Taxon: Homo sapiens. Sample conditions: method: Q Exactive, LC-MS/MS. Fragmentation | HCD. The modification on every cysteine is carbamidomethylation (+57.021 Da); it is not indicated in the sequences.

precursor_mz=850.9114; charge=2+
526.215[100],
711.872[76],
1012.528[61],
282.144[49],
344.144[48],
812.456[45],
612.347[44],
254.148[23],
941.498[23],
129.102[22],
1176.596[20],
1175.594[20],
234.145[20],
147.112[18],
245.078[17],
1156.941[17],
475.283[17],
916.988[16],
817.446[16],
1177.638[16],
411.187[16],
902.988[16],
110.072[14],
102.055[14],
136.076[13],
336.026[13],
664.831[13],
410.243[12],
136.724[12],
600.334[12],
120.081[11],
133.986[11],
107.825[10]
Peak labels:
- 147.112: y1 +K
- 234.145: y2 +S
- 475.283: y4 +QL
- 612.347: y5 +H
- 812.456: y7 +TV
- 941.498: y8 +E
- 1012.528: y9 +A
- 1175.594: y10 +Y
- 282.144: b3 +[-17.0265]-QAV
- 411.187: b4 +E
- 526.215: b5 +D
- 129.102: y1-H2O
- 254.148: a3
- 245.078: ED internal
- 344.144: VED internal
- 102.055: imm(E)
- 110.072: imm(H)
- 136.076: imm(Y)
- 1176.596: y10 iso1
Peptide matches:
1) [-17.0265]-QAVEDYAETVHQLSK 99%
Formula: C74H113N19O27
From protein: Spectrin beta chain, non-erythrocytic 1 (SPTBN1, Q01082)
Position in protein: 1639-1653
Species: Homo sapiens
Neutral mass: 1699.808 Da
Residues the ladder does not order: Q1-V3, T9-V10, Q12-L13